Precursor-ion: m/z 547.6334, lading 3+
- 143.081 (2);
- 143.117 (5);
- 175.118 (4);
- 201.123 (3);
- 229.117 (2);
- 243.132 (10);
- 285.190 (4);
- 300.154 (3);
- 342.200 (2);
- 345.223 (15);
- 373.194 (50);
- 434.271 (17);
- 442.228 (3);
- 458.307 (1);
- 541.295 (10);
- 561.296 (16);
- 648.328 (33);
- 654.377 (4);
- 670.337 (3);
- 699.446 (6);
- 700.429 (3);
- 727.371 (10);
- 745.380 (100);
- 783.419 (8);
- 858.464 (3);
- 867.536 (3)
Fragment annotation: y1+ = 175.118, y3+ = 345.223, y5+ = 561.296, y6+ = 648.328, y7+ = 745.380, y7++ = 373.194, y8+ = 858.464, b2+ = 143.081, b5+ = 442.228, b6+ = 541.295, b7+ = 654.377, b8+ = 783.419, y7-H2O+ = 727.371, internal EV-CO = 201.123, internal EV = 229.117, internal IE = 243.132, internal GIE = 300.154, internal IEV = 342.200
Peptide matches:
  AAGIEVLEIPSSELGR	very high, 99%
PTMs: none
Monoisotopic mass: 1639.8781 Da
Precursor mass error: +0.2 ppm
Share of listed intensity explained: 87%
Bond coverage: 10 of 15
Precursor neutral mass: 1639.878 Da
Residues whose order the peaks leave open: G3-E5, S12-E13, L14-G15

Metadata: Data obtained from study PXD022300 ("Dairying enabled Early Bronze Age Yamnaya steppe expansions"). Conditions of this sample: organism: Homo sapiens; material: dental calculus (ancient). The peptides come from proteins digested with trypsin. MS instrument: Q Exactive HF.